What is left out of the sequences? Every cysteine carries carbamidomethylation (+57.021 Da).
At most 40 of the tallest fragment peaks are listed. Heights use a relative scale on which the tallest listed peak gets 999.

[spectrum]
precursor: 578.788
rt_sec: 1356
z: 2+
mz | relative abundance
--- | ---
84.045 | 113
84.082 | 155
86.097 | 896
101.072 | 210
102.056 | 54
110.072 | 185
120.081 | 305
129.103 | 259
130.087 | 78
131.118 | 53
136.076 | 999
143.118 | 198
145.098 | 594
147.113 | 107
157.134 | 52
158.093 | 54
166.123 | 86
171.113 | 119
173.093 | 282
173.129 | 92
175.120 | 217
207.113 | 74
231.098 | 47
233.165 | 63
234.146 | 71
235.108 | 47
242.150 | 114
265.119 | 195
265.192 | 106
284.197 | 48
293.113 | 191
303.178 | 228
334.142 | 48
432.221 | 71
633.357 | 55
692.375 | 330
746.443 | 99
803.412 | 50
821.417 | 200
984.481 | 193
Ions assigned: 175.120 -> y1, 303.178 -> y2, 432.221 -> y3, 692.375 -> y5, 821.417 -> y6, 984.481 -> y7, 173.093 -> b2, 158.093 -> y1-NH3, 803.412 -> y6-H2O, 145.098 -> a2, 207.113 -> int AY-CO, 235.108 -> int AY, 265.119 -> int YE-CO, 293.113 -> int YE, 84.045 -> immonium E-H2O, 86.097 -> immonium L/I, 101.072 -> immonium Q, 102.056 -> immonium E, 120.081 -> immonium F, 136.076 -> immonium Y
Candidate: TAYELFEQR
Probability correct: 99%
Runners-up: none
Formula: C52H77N13O17
Monoisotopic mass: 1155.5560 Da
Source protein: DUF2934 domain-containing protein (NITMOv2_2963, A0A0K2GEJ1)
Residues: 40-48
Protein's organism: Nitrospira moscoviensis
Residues the ladder does not order: T1-A2, L5-F6

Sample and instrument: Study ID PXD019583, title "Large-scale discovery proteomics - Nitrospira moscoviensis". Sample species: Nitrospira moscoviensis. The sample: strain: M-1; genome: NZ_CP011801.1; material: cells; medium: NOB mineral salts medium with nitrite; setting: membrane bioreactor, steady state; extract: membrane protein fraction (DDM solubilised). Digested with trypsin. For these measurements the instrument was Q Exactive.